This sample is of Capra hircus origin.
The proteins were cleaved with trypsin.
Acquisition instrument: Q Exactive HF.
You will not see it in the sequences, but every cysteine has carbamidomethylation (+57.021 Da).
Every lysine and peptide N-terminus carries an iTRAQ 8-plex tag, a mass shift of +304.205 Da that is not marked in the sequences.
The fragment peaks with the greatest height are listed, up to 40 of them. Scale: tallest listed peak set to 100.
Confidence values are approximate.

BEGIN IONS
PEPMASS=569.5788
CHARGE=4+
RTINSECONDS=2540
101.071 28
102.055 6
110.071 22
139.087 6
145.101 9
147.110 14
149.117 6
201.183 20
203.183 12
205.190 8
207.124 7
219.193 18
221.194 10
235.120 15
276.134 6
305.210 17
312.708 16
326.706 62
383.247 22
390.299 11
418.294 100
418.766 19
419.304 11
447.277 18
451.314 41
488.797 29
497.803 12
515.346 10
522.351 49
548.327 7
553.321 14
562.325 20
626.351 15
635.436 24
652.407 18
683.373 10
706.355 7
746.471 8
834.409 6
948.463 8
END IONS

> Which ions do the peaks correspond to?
{"y1": 451.31, "y2": 522.35, "y3": 635.44, "b1": 418.29, "b2": 515.35, "b3": 652.41, "b3²⁺": 326.71, "b4²⁺": 383.25, "b5²⁺": 418.77, "b6²⁺": 447.28, "b7²⁺": 497.80, "b8²⁺": 562.33, "b9²⁺": 626.35, "b10²⁺": 683.37, "y4-NH3": 746.47, "b7-H2O²⁺": 488.80, "b8-H2O²⁺": 553.32, "a1": 390.30, "internal-PH-CO": 207.12, "internal-PH": 235.12, "internal-FQ": 276.13, "imm(Q)": 101.07, "imm(E)": 102.06, "imm(H)": 110.07, "whole tag": 305.21}

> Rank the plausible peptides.
#1 IPHLAGTEQNFQLAK: high

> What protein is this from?
Glutamate carboxypeptidase 2 (FOLH1, A0A452EHA5), residues 80 to 94 (shared; other genes: 5).

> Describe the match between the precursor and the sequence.
Theory gives m/z 569.5809; the error is then -3.7 ppm.

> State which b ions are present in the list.
b1, b2, b3, b4, b5, b6, b7, b8, b9 and b10.

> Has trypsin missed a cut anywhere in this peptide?
None.